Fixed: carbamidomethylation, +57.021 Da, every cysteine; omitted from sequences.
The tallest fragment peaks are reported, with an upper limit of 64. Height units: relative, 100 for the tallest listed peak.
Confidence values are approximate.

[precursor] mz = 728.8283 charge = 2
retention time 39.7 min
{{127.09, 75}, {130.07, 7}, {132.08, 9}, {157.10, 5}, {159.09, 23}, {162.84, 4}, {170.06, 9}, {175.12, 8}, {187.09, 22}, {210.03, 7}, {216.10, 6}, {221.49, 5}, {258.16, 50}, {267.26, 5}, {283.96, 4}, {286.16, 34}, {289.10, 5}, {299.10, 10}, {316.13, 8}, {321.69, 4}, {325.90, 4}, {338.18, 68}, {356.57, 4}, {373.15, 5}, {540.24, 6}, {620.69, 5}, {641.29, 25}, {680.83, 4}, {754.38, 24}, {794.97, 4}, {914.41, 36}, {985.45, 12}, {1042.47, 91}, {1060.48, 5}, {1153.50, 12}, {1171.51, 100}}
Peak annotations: 159.09 imm(W), 175.12 y1, 258.16 a2, 286.16 b2, 289.10 int(GAC), 316.13 int(WE), 338.18 y2, 373.15 int(WEG), 540.24 y4, 641.29 y5, 754.38 y6, 914.41 y7, 985.45 y8, 1042.47 y9, 1153.50 y10-H2O, 1171.51 y10
Shortlist:
#1 VWEGACLTSDYR [almost certain]
PTMs: only the fixed ones
Formula: C63H93N17O21S
Calculated monoisotopic mass: 1455.6453 Da
Error: -2.2 ppm
Intensity explained: 72%
Bonds covered: 9 of 11
Order not shown by the fragments: V1-W2, S9-D10

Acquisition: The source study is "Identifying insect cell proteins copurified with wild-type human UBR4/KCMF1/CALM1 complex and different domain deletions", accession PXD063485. Species: Trichoplusia ni. Enzyme used for proteolysis: trypsin. Data were collected with HCD fragmentation on Orbitrap Exploris 480.